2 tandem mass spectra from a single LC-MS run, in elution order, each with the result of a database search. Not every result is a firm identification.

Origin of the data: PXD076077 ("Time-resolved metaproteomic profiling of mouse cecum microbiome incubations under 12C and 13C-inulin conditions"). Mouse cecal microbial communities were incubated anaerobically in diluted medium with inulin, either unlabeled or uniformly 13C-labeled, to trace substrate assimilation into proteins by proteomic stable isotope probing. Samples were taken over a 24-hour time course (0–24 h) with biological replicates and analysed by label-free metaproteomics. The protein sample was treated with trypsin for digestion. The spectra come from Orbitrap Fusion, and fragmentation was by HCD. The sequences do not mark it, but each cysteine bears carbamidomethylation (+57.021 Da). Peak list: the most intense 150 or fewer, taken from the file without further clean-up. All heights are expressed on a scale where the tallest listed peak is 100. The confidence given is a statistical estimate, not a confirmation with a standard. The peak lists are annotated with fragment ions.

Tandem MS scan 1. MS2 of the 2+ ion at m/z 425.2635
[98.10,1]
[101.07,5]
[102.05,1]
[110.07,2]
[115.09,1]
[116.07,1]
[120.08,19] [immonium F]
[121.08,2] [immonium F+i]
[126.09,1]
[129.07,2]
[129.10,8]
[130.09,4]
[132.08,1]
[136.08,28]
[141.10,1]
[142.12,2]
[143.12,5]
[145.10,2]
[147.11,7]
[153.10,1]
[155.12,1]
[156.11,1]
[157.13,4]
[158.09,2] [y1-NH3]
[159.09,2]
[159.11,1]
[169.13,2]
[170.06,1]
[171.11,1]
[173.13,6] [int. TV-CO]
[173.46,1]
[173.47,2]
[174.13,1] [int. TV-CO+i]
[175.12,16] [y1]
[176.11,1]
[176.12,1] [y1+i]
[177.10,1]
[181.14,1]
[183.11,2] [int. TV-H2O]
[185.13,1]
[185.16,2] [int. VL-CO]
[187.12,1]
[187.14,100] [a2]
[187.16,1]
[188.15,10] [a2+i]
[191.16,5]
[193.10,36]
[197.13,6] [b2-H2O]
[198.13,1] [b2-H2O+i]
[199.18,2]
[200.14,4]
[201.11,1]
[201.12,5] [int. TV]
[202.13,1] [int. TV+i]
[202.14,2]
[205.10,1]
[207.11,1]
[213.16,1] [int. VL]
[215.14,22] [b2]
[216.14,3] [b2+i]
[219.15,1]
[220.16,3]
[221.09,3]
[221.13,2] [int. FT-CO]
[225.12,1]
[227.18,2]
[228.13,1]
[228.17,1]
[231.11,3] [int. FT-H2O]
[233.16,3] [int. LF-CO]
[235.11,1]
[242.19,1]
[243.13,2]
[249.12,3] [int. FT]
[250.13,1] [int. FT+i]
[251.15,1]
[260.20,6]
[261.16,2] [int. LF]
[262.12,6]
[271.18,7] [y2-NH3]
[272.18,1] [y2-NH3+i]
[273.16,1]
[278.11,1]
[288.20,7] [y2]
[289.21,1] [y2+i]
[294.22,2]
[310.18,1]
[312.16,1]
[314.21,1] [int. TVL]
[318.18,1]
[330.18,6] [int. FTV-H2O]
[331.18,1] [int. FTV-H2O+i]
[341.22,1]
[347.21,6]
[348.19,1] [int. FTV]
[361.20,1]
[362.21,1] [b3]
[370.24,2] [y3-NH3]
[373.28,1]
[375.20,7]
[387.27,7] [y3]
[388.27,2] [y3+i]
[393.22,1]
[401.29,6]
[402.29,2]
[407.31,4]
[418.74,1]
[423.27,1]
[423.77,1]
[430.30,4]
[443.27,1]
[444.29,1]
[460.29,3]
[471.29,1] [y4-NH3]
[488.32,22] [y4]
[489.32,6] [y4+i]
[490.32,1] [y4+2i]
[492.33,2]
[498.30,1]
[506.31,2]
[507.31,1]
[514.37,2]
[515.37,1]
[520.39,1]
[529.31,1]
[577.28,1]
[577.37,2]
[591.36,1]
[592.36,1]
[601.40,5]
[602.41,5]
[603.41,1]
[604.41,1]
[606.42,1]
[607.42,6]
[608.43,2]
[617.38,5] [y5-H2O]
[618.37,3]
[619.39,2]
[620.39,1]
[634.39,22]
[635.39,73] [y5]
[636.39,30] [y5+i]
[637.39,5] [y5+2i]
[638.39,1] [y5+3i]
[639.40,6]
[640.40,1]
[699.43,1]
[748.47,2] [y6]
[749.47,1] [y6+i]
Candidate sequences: {"TLFTVLR": "high, 95%"}
Modified residues: none; Intensity explained: 58%; Bonds covered: 6 of 6

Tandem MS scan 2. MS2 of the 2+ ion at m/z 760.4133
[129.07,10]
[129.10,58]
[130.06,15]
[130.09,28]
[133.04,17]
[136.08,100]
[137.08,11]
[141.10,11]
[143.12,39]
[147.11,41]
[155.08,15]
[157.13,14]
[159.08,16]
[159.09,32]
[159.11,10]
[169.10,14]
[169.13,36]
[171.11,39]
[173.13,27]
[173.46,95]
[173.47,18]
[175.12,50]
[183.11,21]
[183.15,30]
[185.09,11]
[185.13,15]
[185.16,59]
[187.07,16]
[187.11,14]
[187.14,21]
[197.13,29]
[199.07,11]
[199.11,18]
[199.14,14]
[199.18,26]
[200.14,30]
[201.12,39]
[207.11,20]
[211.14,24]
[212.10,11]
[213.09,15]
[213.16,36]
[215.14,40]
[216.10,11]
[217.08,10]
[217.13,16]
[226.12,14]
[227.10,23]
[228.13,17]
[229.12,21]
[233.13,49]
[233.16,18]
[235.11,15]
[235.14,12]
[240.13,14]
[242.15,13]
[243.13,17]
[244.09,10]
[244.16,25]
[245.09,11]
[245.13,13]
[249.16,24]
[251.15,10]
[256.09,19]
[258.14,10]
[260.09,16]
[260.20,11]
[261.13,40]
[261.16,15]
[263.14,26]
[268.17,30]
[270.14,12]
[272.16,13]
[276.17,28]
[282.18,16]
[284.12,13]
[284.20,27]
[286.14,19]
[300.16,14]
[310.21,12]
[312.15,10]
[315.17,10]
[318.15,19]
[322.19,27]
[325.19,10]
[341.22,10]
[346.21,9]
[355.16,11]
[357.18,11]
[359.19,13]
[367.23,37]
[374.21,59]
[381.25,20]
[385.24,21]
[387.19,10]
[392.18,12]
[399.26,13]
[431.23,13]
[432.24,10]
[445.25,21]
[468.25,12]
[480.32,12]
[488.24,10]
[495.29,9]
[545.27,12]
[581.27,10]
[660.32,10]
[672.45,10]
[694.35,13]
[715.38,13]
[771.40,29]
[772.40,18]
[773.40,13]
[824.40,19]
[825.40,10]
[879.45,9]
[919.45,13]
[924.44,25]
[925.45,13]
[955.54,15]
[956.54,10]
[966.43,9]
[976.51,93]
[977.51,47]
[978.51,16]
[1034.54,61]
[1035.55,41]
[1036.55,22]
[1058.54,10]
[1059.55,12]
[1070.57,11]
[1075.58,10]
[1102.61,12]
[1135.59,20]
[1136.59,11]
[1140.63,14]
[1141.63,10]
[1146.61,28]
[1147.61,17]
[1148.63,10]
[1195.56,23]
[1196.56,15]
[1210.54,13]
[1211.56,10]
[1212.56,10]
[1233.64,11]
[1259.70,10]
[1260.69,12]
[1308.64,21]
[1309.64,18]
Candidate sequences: unidentified